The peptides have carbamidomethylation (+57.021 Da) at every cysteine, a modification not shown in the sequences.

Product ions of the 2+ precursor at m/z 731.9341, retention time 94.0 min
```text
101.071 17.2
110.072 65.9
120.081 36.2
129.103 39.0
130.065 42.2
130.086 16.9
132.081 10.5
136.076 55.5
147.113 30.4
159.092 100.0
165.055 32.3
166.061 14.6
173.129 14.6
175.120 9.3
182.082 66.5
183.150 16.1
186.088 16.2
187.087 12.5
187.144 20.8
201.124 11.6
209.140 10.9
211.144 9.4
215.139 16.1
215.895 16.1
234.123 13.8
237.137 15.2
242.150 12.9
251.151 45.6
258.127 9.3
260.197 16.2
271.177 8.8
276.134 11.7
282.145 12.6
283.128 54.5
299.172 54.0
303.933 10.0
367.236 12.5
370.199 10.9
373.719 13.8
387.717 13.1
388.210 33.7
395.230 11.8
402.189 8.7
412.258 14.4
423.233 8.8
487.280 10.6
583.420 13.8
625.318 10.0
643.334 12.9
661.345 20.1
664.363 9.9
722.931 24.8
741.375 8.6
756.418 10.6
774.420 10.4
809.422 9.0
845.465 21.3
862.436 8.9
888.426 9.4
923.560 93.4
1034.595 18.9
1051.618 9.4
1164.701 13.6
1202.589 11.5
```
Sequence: QGLLQPENPLLLK
Est. probability: 99%
Chemical formula: C67H115N17O19
Precursor error: -1.3 ppm
Backbone bonds with an ion: 7 of 12
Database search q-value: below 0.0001
Protein: Cytochrome P450 3A13 (Cyp3a13, Q64464)
Position in protein: 480-492
Protein's organism: Mus musculus
Measured neutral mass: 1461.854 Da
Order taken from the database: Q1-G2, P6-N8, P9-L11
Interpreted peaks:
y8: 923.56
b3: 299.17
y1-H2O: 129.10
y1: 147.11
p-H2O++: 722.93
y9-NH3: 1034.60
a1: 101.07
y1-NH3: 130.09
b2: 186.09
y2: 260.20
b4: 412.26
y5: 583.42
y10: 1164.70
b3-NH3: 282.15
b4-NH3: 395.23
PENPLL internal: 664.36
y9: 1051.62
b8-H2O: 862.44
a3: 271.18

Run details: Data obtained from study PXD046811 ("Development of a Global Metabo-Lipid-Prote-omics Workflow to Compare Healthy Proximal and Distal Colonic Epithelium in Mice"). The specimen is from Mus musculus. Digested with trypsin. For these measurements the instrument was Q Exactive HF-X and fragmentation was done by HCD.